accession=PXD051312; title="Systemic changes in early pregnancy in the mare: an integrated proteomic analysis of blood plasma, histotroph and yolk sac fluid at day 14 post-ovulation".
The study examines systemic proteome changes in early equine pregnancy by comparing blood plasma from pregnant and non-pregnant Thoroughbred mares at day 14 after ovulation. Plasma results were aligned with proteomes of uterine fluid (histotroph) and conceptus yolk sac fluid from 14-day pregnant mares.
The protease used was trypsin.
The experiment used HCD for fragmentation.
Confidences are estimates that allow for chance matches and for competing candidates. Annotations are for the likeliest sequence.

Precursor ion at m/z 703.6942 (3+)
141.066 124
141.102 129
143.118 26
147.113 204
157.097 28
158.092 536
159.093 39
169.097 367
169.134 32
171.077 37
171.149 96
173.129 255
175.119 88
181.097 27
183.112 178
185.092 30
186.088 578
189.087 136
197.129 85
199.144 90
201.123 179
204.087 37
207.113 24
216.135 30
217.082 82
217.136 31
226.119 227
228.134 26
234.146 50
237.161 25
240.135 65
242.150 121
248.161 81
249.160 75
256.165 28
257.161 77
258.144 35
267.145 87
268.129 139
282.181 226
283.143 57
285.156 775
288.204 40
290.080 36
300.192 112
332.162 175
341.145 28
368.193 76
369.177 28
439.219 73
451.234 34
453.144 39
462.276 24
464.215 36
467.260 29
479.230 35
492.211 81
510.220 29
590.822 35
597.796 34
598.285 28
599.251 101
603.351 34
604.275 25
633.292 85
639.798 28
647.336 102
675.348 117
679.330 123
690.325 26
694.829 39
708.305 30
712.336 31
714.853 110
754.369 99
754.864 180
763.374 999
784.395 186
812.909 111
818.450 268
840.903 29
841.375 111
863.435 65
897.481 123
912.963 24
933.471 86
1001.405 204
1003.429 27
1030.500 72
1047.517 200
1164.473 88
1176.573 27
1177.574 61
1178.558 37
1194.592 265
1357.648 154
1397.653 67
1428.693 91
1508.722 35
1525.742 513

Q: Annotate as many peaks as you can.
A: {"y13²⁺": 763.37, "b3": 285.16, "b2": 186.09, "a2": 158.09, "y13": 1525.74, "int(PA)": 169.10, "y7": 818.45, "y10": 1194.59, "int(VT-CO)": 173.13, "int(VVT-H2O)": 282.18, "y1": 147.11, "y9": 1047.52, "y13-NH3²⁺": 754.86, "int(VT)": 201.12, "int(VT-H2O)": 183.11, "int(PAY)": 332.16, "y11": 1357.65, "b3-NH3": 268.13, "int(PA-CO)": 141.10, "y11²⁺": 679.33, "b9-H2O": 897.48, "int(VVT)": 300.19, "y14²⁺": 812.91, "y12²⁺": 714.85, "y13-H2O²⁺": 754.37, "int(VV-CO)": 171.15, "y12": 1428.69, "int(VV)": 199.14, "b3-H2O": 267.15, "y8": 933.47, "int(VP)": 197.13, "y2": 248.16, "a3": 257.16, "y9-NH3": 1030.50, "y15²⁺": 863.44, "y10-NH3": 1177.57, "y13-NH3": 1508.72, "int(PAYF)": 479.23, "y5": 603.35, "y10²⁺": 597.80, "int(VP-CO)": 169.13, "int(PAYFND)": 708.31, "b5-H2O": 467.26, "y10-H2O": 1176.57, "y16²⁺": 912.96}

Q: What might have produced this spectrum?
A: NAVVTVPAYFNDSQRQATK, confident, 99%